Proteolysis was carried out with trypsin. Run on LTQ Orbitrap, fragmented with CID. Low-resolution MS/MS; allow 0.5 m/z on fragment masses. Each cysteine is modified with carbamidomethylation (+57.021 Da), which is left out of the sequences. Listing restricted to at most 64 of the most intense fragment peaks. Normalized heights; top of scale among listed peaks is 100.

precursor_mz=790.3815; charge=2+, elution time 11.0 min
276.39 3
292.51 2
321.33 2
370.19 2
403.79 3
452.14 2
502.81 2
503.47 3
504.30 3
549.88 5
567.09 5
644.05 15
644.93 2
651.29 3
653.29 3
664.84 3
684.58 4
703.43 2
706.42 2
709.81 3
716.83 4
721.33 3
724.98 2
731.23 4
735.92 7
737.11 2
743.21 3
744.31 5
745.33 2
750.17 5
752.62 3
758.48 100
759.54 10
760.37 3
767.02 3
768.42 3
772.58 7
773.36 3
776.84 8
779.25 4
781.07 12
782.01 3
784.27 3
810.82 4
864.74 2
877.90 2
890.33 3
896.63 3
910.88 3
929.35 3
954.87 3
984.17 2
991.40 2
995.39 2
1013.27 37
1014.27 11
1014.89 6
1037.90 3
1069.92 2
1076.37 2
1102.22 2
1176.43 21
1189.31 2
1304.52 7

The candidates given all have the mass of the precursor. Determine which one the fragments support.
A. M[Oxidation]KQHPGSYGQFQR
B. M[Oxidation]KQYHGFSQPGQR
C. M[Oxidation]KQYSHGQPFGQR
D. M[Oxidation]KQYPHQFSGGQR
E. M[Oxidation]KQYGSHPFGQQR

Which one? D, M[Oxidation]KQYPHQFSGGQR. b and y ions matched to peaks: 8 for A, 10 for B, 9 for C, 14 for D and 9 for E.

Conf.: 0.99
Peak annotations:
567.09: b4
644.05: y11-H2O++ or y11-NH3++
651.29: y6
716.83: y12++
779.25: y7
781.07: precursor-H2O++
784.27: b6-NH3
929.35: b7
995.39: y9-H2O
1013.27: y9
1014.27: y9 isotope
1076.37: b8
1176.43: y10
1304.52: y11